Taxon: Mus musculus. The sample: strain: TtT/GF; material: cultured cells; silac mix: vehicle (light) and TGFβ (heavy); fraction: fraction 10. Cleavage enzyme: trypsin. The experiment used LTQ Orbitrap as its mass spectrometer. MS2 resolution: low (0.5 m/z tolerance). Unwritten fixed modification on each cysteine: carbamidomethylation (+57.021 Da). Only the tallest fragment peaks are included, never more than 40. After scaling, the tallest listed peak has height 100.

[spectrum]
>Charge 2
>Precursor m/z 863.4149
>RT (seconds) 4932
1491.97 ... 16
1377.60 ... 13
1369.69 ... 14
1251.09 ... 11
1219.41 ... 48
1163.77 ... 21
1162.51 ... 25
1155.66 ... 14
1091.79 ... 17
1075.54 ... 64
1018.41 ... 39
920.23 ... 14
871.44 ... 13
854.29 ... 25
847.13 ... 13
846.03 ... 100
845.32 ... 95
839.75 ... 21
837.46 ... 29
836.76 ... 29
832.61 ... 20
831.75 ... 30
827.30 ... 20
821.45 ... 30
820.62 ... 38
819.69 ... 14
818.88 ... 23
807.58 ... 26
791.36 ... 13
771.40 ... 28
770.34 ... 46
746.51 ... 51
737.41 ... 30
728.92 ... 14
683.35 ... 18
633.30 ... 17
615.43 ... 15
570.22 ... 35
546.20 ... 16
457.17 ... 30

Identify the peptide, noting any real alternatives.
1. SFGGGTGSGFTSLLM[Oxidation]ER[Label:13C(6)] - secure, 99%

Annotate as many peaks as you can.
1075.54 y9+ | 746.51 y15++ | 1219.41 y11+ | 770.34 y6+ | 1018.41 y8+ | 570.22 y4+ | 737.41 y15-H2O++ | 457.17 y3+ | 771.40 y6+ 13C | 1162.51 y10+ | 827.30 a10+ | 683.35 y5+ | 546.20 b7-H2O+ | 1377.60 y13+ | 871.44 y7+

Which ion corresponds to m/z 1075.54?
Assignment for m/z 1075.54: y9+, i.e. the last 9 residues (GFTSLLMER), charge 1+.